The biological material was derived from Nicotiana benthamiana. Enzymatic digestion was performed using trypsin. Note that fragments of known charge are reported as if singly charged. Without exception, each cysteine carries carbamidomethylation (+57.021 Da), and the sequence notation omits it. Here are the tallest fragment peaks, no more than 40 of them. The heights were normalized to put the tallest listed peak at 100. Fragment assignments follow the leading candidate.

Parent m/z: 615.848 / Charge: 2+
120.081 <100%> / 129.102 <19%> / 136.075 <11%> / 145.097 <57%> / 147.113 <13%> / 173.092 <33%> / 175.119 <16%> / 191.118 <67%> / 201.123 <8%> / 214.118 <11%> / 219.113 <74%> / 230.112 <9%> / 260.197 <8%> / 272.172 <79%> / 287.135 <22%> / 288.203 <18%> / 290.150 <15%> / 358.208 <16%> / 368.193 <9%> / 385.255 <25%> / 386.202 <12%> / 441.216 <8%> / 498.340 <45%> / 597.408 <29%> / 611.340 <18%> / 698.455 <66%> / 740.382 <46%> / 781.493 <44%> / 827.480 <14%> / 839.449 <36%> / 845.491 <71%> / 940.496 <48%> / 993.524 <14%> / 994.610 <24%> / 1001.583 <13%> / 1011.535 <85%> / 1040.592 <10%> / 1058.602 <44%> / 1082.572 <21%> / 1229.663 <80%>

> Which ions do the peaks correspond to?
m/z 175.12: y1
m/z 272.17: y2
m/z 385.26: y3
m/z 498.34: y4
m/z 597.41: y5
m/z 698.46: y6
m/z 845.49: y7
m/z 1001.58: y9
m/z 1058.60: y10
m/z 173.09: b2
m/z 230.11: b3
m/z 287.14: b4
m/z 386.20: b5
m/z 781.49: y7-CH4SO
m/z 827.48: y7-H2O
m/z 994.61: y10-CH4SO
m/z 1040.59: y10-H2O
m/z 368.19: b5-H2O
m/z 145.10: a2
m/z 358.21: a5
m/z 201.12: int. TV
m/z 214.12: int. GGV

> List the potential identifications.
TAGGVM[+15.9949]TVLIPR
Certainty: high

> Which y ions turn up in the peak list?
y1, y2, y3, y4, y5, y6, y7, y9 and y10.

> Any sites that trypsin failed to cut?
No missed cleavages.

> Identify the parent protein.
Heat shock 70 kDa protein-like (LOC104222357, A0A1U7VZU0, Nicotiana sylvestris), residues 410 to 421; number of other genes with the same peptide: 18.

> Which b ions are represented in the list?
b2, b3, b4 and b5.